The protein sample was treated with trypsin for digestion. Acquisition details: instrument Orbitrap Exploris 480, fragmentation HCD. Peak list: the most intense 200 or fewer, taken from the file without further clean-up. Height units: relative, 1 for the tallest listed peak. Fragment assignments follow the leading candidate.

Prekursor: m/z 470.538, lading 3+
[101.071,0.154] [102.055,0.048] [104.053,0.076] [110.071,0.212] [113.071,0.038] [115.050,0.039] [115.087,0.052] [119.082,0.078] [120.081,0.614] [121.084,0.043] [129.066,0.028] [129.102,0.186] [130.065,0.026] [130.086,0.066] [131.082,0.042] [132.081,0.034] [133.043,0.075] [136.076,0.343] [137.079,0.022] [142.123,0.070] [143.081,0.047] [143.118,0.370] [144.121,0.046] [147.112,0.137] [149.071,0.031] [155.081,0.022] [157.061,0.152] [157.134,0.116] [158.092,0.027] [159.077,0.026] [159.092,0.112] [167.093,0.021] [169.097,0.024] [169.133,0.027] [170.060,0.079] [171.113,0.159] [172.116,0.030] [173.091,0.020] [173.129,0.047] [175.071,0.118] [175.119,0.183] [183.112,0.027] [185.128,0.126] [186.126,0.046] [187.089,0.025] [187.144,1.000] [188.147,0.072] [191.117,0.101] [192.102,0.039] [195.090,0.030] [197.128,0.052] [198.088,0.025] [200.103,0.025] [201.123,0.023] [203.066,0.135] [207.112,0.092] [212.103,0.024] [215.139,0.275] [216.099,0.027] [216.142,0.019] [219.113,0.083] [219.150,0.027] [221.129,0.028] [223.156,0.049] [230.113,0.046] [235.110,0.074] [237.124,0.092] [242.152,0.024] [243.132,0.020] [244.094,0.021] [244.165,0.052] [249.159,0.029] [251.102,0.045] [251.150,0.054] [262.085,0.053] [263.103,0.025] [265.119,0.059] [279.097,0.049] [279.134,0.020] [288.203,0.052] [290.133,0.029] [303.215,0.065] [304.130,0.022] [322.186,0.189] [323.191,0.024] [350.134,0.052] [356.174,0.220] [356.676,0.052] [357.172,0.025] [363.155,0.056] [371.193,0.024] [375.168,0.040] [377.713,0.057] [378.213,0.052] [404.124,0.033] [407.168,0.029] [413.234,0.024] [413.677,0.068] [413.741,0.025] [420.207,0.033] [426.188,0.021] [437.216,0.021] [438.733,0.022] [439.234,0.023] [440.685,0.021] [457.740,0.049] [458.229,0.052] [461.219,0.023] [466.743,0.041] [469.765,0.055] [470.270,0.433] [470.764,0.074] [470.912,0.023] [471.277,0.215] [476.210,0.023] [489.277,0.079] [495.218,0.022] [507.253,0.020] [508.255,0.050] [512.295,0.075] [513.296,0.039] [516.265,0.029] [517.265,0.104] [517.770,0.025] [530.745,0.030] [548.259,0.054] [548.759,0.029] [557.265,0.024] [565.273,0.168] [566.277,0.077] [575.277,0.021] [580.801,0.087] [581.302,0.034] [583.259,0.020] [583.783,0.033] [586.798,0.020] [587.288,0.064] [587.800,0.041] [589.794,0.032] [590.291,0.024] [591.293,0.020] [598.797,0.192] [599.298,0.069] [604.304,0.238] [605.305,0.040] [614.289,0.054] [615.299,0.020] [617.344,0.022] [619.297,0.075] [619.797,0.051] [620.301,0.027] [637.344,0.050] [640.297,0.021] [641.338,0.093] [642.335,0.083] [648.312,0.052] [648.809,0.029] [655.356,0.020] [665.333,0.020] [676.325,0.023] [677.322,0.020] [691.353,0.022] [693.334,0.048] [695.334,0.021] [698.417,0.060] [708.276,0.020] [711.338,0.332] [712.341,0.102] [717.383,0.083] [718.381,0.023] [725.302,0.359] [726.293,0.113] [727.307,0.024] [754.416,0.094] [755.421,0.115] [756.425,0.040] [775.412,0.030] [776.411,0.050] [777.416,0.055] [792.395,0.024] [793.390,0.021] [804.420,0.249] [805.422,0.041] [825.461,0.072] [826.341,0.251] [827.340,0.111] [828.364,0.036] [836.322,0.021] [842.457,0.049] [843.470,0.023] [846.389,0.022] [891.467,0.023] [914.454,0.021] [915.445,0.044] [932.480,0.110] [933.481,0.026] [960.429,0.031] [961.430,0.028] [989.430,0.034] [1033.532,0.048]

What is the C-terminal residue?
Residue: lysine (K).

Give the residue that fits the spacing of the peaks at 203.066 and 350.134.
The gap is 147.068, which matches phenylalanine (F), residue mass 147.068.

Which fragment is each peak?
y1 +K 147.112; y4 +DGT 420.207; y5 +H 557.265; y5²⁺ 279.134; y6 +G 614.289; y7 +P 711.338; y7²⁺ 356.174; y9 +YD 989.430; y9²⁺ 495.218; b2 +SD 203.066; b3 +F 350.134; y1-H2O 129.102; y1-NH3 130.086; y7-H2O 693.334; a2 175.071; int. DPGH 407.168; imm(H) 110.071; imm(F) 120.081; imm(Y) 136.076; imm(F) 13C 121.084; imm(Y) 13C 137.079; y7²⁺ 13C 356.676; y7 13C 712.341

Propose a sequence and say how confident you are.
- SDFAYDPGHDGTK, secure
Apparently also in the isolation window: TLYTQSIDADRK, charge 3, m/z 470.91; its peaks: b2 215.139; y2 303.215; y4 489.277; y5 604.304; y6 717.383; y7 804.420; y8 932.480; y9 1033.532